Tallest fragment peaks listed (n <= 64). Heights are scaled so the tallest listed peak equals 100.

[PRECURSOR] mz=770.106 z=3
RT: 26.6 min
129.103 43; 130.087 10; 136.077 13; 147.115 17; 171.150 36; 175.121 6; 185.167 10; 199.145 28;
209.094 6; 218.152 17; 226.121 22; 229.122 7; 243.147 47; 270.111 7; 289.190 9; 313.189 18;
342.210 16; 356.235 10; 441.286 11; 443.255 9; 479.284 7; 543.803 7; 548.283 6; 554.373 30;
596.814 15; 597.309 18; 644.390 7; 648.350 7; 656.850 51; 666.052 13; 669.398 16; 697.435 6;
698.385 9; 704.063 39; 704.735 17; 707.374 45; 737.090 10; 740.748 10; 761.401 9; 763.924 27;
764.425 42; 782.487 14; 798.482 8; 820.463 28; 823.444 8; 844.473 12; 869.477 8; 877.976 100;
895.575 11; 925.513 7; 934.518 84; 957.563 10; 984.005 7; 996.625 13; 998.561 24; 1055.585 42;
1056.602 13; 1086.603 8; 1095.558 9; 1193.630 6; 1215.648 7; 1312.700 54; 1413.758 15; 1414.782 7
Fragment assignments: 129.103 (y1-H2O), 130.087 (y1-NH3), 147.115 (y1), 171.150 (a2), 199.145 (b2), 218.152 (y2), 229.122 (ID internal), 243.147 (NK internal), 289.190 (y3), 313.189 (b3), 356.235 (NKI internal), 441.286 (b4), 443.255 (DLLT internal), 479.284 (y9^2+), 543.803 (y10^2+), 554.373 (b5), 644.390 (y6), 648.350 (y12-NH3^2+), 656.850 (y12^2+), 666.052 (y18^3+), 669.398 (b6), 698.385 (y13-H2O^2+), 704.063 (y19^3+), 707.374 (y13^2+), 737.090 (y20^3+), 763.924 (y14^2+), 764.425 (precursor-NH3^3+), 782.487 (b7), 820.463 (y15^2+), 844.473 (y8), 869.477 (y16-NH3^2+), 877.976 (y16^2+), 895.575 (b8), 925.513 (y17-H2O^2+), 934.518 (y17^2+), 957.563 (y9), 996.625 (b9), 998.561 (y18^2+), 1055.585 (y19^2+), 1086.603 (y10), 1215.648 (y11), 1312.700 (y12), 1413.758 (y13)
Top candidate: VVNKIDLLTPEELAERQAAAK (prob. 99%)
Bonds covered: 17 of 20 | Protein match: GTPase Obg (obg, A0A4P6HJ29) | Residues: 328-348 | Observed mass: 2307.296 Da

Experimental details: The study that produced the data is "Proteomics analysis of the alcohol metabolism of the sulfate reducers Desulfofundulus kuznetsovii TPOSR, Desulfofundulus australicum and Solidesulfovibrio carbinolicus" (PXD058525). Experimental condition: material: cells; genotype: wild type; treatment: electron donor: ethanol; dose: 20 mM; medium: sulfate basal medium with cobalt and vitamin B12; time: mid-exponential phase. Enzyme: trypsin. Tandem mass spectra were obtained on Orbitrap Exploris 480 by means of HCD fragmentation.